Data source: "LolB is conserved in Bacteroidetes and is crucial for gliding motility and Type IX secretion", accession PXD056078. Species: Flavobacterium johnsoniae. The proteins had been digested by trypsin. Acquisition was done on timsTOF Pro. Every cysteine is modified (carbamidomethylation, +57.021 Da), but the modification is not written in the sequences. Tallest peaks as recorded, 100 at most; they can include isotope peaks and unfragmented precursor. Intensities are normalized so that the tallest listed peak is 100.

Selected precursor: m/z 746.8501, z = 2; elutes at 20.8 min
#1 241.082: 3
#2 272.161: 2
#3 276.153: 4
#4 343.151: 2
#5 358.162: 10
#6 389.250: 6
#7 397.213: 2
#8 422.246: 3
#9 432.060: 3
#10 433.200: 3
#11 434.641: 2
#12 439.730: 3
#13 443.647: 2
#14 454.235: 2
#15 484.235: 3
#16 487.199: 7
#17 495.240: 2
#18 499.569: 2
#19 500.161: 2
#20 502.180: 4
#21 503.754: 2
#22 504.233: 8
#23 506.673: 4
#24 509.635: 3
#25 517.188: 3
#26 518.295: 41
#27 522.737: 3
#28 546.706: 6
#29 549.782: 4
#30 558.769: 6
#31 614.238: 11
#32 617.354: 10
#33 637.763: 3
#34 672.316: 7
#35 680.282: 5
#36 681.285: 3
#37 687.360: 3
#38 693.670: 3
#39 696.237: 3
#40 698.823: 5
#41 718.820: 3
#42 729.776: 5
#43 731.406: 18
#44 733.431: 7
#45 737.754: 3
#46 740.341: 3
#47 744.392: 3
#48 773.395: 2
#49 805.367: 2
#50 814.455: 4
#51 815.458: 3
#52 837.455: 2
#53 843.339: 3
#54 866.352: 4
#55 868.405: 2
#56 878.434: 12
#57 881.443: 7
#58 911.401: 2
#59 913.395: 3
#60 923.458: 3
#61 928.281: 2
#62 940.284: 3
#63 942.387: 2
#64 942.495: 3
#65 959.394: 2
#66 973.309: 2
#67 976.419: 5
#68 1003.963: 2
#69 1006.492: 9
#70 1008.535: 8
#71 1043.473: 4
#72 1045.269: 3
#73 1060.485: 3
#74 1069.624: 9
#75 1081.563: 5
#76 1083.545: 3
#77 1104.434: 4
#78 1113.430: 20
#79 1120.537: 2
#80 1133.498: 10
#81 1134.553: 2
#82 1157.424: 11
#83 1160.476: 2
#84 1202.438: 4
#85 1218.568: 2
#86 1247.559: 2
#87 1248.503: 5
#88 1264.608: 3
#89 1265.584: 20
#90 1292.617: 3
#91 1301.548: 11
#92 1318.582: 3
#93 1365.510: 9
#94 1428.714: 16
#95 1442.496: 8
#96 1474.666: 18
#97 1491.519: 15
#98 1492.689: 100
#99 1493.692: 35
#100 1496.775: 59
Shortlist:
1) IDEEQM(+15.99)NVEITR, almost certain
Chemical formula: C60H101N17O25S; Precursor mass error: -1.3 ppm; Bond coverage: 9 of 11; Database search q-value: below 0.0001; Stretches of unproven order: I1-D2, I10-T11
Annotated peaks: 389.250 y3 +ITR; 518.295 y4 +E; 617.354 y5 +V; 731.406 y6 +N; 878.434 y7 +M(+15.99); 439.730 y7++; 1006.492 y8 +Q; 503.754 y8++; 1264.608 y10 +EE; 358.162 b3 +IDE; 487.199 b4 +E; 1104.434 b9; 1318.582 b11 +IT; 942.495 y8-CH4SO; 495.240 y8-NH3++; 1247.559 y10-NH3; 1301.548 b11-NH3; 1492.689 p; 502.180 int DEEQ; 1493.692 p M+1